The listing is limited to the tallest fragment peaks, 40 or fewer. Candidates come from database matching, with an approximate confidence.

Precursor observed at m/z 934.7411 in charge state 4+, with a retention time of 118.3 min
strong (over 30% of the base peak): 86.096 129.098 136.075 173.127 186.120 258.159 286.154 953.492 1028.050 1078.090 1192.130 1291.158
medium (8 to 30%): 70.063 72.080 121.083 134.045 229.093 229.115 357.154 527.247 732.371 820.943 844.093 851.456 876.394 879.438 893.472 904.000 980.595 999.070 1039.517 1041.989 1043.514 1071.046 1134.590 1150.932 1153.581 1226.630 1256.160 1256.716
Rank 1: VWAEVFFYLAQNNVTFEGILLKPSMVTPGAEHK, probability 90%
PTMs: none | Share of listed intensity explained: 51% | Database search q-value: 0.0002 | Precursor neutral mass: 3734.935 Da | Order taken from the database: V1-W2, A3-F6, Y8-L9, Q11-N12, N13-V14, T15-F16, E17-K22, P23-K33
Marked peaks: y11 at 1153.581; y17 2+ at 904.000; y19 2+ at 1028.050; y21 2+ at 1134.590; y24 2+ at 1291.158; y31 3+ at 1150.932; b2 at 286.154; b6 at 732.371; b7 at 879.438; b10 at 1226.630; a2 at 258.159; int. NN at 229.093; int. QNN at 357.154; immonium P at 70.063; immonium V at 72.080; immonium L/I at 86.096; immonium Y at 136.075

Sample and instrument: Sample source (organism): Morus alba. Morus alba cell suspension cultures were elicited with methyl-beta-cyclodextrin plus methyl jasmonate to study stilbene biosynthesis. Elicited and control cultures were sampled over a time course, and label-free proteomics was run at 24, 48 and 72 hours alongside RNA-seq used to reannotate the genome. Lyophilized cells washed, phenol protein extraction, methanol/ammonium acetate precipitation, trypsin digestion, C18 cleanup; Agilent 1290 UHPLC with AdvanceBio Peptide mapping column, 3-40% ACN gradient, 6550 iFunnel Q-TOF, Auto MS/MS top 20, label-free. Conditions of this sample: material: suspension culture cells; extract: total protein, phenol extraction, tryptic digest; time: 48 h. Proteins were subjected to digestion with trypsin. Run on 6550 iFunnel Q-TOF LC/MS, fragmented with CID.